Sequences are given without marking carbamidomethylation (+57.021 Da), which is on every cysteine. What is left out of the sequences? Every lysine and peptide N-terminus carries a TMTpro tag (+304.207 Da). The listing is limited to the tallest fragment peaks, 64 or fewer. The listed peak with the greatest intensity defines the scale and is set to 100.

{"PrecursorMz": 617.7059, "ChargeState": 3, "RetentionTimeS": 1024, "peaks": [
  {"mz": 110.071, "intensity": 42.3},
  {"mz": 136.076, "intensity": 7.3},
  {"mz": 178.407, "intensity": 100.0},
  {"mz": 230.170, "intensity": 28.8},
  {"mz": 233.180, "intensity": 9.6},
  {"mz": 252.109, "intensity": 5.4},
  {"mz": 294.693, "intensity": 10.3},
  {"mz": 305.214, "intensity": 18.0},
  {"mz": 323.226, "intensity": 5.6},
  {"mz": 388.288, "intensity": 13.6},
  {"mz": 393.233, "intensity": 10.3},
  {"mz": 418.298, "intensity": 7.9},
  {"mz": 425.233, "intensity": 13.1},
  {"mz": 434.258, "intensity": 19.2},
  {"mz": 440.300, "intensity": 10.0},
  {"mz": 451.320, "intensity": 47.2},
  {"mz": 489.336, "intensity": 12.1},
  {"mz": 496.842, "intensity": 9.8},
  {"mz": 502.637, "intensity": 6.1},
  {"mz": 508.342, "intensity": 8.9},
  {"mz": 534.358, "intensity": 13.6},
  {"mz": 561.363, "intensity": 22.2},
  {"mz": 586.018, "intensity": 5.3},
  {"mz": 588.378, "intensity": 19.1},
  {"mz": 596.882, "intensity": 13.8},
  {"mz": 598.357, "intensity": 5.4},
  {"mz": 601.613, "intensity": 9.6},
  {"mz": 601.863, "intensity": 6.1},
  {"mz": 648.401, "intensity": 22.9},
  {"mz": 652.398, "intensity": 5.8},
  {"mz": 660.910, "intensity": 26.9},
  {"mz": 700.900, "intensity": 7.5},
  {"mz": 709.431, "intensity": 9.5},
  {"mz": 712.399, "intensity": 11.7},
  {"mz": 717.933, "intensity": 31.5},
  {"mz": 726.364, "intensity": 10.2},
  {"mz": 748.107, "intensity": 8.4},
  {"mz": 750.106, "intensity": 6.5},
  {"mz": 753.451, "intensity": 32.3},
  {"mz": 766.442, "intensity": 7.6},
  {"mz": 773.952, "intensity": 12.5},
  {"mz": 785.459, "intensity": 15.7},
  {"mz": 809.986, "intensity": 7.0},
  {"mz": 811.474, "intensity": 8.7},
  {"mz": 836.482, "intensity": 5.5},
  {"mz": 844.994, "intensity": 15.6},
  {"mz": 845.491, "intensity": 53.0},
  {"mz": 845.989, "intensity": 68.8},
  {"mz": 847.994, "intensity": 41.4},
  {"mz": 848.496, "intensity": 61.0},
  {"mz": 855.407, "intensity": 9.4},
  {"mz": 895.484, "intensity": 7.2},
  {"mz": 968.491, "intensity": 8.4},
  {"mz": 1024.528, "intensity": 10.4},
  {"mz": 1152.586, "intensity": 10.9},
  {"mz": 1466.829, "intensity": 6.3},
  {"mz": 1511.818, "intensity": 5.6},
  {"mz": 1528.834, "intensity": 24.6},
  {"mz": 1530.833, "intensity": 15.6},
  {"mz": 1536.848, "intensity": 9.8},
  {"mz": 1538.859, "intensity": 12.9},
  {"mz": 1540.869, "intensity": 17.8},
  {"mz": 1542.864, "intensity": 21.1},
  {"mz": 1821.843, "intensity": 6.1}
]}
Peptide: EYEELKK [0.90]
Elemental formula: C66[13C]21H142N12[15N]6O24
Monoisotopic mass: 1850.0971 Da
Mass error: -0.7 ppm
Intensity explained: 12%
Source protein: GDP-fucose protein O-fucosyltransferase 2 (POFUT2, Q9Y2G5)
Taxon: Homo sapiens
Measured neutral mass: 1850.096 Da
Order not shown by the fragments: Y2-E3
Assigned peaks: y1 (451.320), b1 (434.258), intact tag (305.214), b3 (726.364), y6^2+ (709.431), b4 (855.407), b5 (968.491), b6^2+ (700.900), imm. Y (136.076)
Probably co-isolated: LAYNEEQIHK [z=3] - b2 (489.336), y2 (588.378), b3 (652.398), b4 (766.442), b5 (895.484), b6 (1024.528), b7 (1152.586)

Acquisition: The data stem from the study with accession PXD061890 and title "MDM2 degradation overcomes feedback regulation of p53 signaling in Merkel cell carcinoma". The sample was sourced from Homo sapiens. Proteolysis: trypsin. Fragmentation by HCD; spectra measured on Orbitrap Fusion Lumos.